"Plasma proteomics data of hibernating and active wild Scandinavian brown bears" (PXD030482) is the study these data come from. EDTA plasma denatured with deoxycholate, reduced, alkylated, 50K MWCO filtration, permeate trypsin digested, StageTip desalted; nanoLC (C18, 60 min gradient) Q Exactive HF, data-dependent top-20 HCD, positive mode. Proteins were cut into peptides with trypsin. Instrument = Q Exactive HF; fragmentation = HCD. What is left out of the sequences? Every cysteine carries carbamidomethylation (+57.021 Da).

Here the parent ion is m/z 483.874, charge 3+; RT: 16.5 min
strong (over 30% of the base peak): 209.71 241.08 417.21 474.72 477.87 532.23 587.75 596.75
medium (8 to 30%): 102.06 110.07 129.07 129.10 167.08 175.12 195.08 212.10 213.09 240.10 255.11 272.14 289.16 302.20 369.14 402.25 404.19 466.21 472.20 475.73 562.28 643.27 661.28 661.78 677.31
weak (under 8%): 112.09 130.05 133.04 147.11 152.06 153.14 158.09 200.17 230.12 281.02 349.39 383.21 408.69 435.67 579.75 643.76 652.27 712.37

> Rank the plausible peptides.
QEEDDRDCINR, 99%

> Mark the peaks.
y1 +R: 175.12
y2 +N: 289.16
y3 +I: 402.25
y4 +C: 562.28
y5 +D: 677.31
y6^2+ +R: 417.21
y7^2+ +D: 474.72
y8^2+ +D: 532.23
y9^2+ +E: 596.75
y10^2+ +E: 661.28
y1-17: 158.09
y2-17: 272.14
y6-17^2+: 408.69
y7-17^2+: 466.21
y9-18^2+: 587.75
y10-18^2+: 652.27
b2-18: 240.10
b2-17: 241.08
b3-18: 369.14
b7-18^2+: 435.67
a2: 230.12
p-18^3+: 477.87
immonium E: 102.06
immonium R-17: 112.09
immonium C(cam): 133.04
y10^2+ isotope: 661.78

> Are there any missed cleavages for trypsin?
Number missed: 1, directly after R6.

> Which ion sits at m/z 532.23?
m/z 532.23 represents y8^2+, namely the last 8 residues (DDRDCINR), charge 2+.